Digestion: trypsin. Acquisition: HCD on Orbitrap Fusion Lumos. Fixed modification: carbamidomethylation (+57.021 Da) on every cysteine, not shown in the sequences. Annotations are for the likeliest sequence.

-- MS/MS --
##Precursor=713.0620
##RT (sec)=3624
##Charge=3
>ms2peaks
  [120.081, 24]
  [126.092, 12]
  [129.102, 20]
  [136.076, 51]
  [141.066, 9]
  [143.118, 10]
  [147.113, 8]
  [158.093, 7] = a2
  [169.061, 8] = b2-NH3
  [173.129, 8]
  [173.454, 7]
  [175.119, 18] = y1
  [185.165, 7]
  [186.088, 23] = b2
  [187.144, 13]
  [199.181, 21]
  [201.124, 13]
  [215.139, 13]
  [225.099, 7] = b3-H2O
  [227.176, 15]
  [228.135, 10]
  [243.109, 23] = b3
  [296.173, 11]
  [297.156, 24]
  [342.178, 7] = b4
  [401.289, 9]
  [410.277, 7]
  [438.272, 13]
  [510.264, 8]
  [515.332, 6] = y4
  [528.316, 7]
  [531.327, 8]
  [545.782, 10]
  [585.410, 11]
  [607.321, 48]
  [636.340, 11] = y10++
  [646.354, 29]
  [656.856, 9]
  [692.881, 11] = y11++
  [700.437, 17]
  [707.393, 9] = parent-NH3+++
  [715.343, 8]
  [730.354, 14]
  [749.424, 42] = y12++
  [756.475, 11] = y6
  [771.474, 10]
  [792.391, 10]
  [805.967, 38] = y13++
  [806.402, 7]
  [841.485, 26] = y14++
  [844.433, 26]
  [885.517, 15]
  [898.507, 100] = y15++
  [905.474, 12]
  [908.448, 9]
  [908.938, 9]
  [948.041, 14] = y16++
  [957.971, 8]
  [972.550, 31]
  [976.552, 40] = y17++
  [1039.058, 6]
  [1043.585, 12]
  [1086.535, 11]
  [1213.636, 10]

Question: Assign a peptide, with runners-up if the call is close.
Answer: ANGVNAIIIREDDQLIQVR - almost certain

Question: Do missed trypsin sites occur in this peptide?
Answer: 1 missed: after R10.

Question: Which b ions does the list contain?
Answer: b2, b3 and b4.